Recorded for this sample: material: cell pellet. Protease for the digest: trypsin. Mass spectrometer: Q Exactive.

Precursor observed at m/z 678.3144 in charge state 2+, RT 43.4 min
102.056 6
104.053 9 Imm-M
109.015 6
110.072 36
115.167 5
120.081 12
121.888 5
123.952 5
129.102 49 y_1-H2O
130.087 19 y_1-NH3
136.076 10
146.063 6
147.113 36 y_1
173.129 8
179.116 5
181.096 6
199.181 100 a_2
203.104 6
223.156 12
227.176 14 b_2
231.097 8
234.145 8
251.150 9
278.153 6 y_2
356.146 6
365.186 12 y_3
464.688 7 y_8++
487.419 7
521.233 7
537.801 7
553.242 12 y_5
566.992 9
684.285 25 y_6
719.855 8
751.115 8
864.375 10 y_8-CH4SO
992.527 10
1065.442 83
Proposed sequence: IISGGPM[+15.9949]MGMSMK (prob. 0.95)
Modifications: oxidation on M7
Elemental formula: C55H98N14O17S4
Calculated monoisotopic mass: 1354.6117 Da
Mass error: +1.9 ppm
Protein match: Ion-translocating oxidoreductase complex subunit C (rnfC, A0A0B7GX01)
Residues the ladder does not order: S3-G5, P6-M7, G9-M10